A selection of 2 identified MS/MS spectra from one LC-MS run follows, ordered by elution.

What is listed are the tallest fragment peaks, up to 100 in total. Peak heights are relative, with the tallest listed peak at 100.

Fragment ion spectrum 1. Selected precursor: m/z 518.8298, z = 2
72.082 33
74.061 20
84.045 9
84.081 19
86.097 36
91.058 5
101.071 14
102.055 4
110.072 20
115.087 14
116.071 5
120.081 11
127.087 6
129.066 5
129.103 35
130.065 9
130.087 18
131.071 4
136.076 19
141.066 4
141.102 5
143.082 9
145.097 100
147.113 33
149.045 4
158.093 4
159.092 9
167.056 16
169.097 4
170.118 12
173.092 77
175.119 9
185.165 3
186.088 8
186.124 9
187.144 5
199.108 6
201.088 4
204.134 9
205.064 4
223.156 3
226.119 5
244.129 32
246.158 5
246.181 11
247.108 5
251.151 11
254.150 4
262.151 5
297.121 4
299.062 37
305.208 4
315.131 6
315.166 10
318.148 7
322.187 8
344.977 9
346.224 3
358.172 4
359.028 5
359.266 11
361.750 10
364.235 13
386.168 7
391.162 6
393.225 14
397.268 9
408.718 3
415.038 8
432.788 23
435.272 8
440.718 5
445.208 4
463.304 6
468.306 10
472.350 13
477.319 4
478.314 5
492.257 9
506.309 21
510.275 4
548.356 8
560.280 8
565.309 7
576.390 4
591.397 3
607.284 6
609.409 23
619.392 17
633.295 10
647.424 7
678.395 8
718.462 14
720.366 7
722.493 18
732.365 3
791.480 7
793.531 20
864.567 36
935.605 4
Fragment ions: 72.082: V immonium, 74.061: a1, 84.081: K-NH3 immonium, 86.097: L/I immonium, 110.072: H immonium, 115.087: internal AA-CO, 129.103: y1-H2O, 130.087: y1-NH3, 143.082: internal AA, 145.097: a2, 147.113: y1, 173.092: b2, 223.156: internal LH-CO, 226.119: b3-H2O, 244.129: b3, 246.181: y2, 251.151: internal LH, 305.208: y5++, 315.166: b4, 322.187: internal ALH, 359.266: y3, 361.750: y6++, 364.235: internal LHI, 393.225: internal AALH, 397.268: y7++, 432.788: y8++, 435.272: internal ALHI, 463.304: internal HILV, 468.306: y9++, 472.350: y4, 477.319: internal LHIL, 565.309: b6, 609.409: y5, 678.395: b7, 722.493: y6, 791.480: b8, 793.531: y7, 864.567: y8, 935.605: y9
Best candidate: TAAALHILVK
Reliability: 99%
Not ruled out: none in contention
Elemental formula: C48H85N13O12 | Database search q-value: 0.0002 | Precursor neutral mass: 1035.645 Da | Residues the ladder does not order: none

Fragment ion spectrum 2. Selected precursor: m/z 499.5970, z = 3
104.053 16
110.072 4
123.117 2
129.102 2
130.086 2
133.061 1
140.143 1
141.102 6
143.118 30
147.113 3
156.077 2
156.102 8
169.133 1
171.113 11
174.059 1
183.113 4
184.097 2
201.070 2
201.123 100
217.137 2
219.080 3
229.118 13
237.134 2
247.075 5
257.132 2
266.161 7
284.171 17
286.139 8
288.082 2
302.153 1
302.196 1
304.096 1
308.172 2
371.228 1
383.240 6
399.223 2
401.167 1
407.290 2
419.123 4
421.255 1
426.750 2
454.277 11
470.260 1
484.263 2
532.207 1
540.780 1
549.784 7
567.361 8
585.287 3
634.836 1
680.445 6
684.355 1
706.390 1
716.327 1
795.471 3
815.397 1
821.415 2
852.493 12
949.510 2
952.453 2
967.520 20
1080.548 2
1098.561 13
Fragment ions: 104.053: M immonium, 110.072: H immonium, 129.102: y1-H2O, 130.086: y1-NH3, 143.118: internal IG-CO, 147.113: y1, 171.113: internal IG, 201.123: a2, 219.080: internal MD-CO, 229.118: b2, 237.134: internal VH, 247.075: internal MD, 266.161: y2-H2O, 284.171: y2, 286.139: b3, 288.082: internal DGD, 302.153: internal GIM, 304.096: internal MDG, 308.172: internal AVH, 371.228: a4, 383.240: y3, 399.223: b4, 401.167: internal DGDL, 419.123: internal MDGD, 421.255: internal LAVH, 426.750: y8++, 454.277: y4, 484.263: y9++, 540.780: y10-H2O++, 549.784: y10++, 567.361: y5, 634.836: y12++, 680.445: y6, 795.471: y7, 852.493: y8, 949.510: y9-H2O, 967.520: y9, 1080.548: y10-H2O, 1098.561: y10
Best candidate: DIGIMDGDLLAVHK
Reliability: 99%
Not ruled out: none in contention
Elemental formula: C65H109N17O21S | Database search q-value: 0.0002 | Precursor neutral mass: 1495.769 Da | Residues the ladder does not order: D1-I2

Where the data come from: Cleavage enzyme: trypsin. Note that the data were acquired on Q Exactive HF with HCD fragmentation.